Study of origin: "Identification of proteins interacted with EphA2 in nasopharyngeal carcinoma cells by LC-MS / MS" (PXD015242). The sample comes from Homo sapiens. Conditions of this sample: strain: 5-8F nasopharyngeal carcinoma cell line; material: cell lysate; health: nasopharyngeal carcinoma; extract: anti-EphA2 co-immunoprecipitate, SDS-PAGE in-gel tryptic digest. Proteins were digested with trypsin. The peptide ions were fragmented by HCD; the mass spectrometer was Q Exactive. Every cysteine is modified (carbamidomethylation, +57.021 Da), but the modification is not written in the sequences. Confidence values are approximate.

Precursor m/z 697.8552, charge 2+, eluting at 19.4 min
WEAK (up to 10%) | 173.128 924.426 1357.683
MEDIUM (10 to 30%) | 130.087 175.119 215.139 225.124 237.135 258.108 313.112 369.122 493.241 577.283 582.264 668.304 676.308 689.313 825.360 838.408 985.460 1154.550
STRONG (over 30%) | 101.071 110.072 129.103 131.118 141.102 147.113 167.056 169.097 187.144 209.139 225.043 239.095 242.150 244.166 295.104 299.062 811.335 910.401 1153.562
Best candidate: IQPAFGADHDVPK (very likely)
Mods: none | Molecular formula: C63H95N17O19 | Calculated mass: 1393.6990 Da | Explained intensity: 31% | Bonds covered: 5 of 12 | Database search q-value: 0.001 | Protein match: DNA excision repair protein ERCC-6 (ERCC6, Q03468) | Taxon: Homo sapiens | Order not shown by the fragments: I1-Q2, P3-A4, G6-V11
Assignments: 147.11 -> y1 +K | 244.17 -> y2 +P | 838.41 -> y8 | 493.24 -> y9²⁺ +F | 1153.56 -> y11 +PA | 577.28 -> y11²⁺ | 242.15 -> b2 +IQ | 129.10 -> y1-H2O | 130.09 -> y1-NH3 | 225.12 -> b2-NH3 | 101.07 -> immonium Q | 110.07 -> immonium H